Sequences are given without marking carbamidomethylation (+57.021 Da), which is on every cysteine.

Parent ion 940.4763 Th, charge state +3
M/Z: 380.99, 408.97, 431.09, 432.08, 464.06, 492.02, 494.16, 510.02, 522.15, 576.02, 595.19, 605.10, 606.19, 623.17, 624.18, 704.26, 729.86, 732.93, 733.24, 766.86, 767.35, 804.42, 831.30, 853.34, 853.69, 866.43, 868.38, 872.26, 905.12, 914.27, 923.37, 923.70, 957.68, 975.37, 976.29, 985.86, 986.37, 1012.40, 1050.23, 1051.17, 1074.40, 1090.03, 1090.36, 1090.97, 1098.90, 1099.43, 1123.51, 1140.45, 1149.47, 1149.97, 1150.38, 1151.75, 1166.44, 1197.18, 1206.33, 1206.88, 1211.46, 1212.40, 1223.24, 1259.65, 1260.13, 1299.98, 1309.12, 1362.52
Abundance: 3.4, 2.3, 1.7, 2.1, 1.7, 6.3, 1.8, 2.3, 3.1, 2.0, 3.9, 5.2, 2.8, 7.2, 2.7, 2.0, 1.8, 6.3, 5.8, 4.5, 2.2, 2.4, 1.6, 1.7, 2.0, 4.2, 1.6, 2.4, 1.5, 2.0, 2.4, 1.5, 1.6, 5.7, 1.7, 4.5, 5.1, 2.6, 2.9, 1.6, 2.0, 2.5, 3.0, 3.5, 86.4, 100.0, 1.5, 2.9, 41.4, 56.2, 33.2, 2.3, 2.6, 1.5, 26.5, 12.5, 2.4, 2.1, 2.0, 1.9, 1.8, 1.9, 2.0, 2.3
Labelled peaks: 432.08 = y4, 975.37 = y10, 1211.46 = y12 +HV, 985.86 = y20++, 1099.43 = y22++ +PE, 1149.97 = y23++ +T, 1206.33 = y24++ +I, 522.15 = b5, 623.17 = b6 +T, 1362.52 = b14, 605.10 = b6-H2O, 606.19 = b6-H2O iso1, 624.18 = b6 iso1, 976.29 = y10 iso1, 1212.40 = y12 iso1
Candidates, best first:
1) GFGFITPEGGGQDVFVHVSALQSGGSLR - secure, 99%
Monoisotopic mass: 2818.4038 Da | Matched intensity: 44% | Backbone bonds with an ion: 8 of 27 | Observed mass: 2818.407 Da | Residues the ladder does not order: G1-F4, P7-E8, G9-V14, F15-V16, H17-V18, S19-G24, G25-R28

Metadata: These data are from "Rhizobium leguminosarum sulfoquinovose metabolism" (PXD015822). In terms of species, the sample is from Rhizobium cf. leguminosarum. Conditions of this sample: material: whole cell lysate; treatment: sulfoquinovose. Protease: trypsin. These are CID spectra acquired on LTQ Orbitrap Elite. Low-resolution MS/MS; allow 0.5 m/z on fragment masses.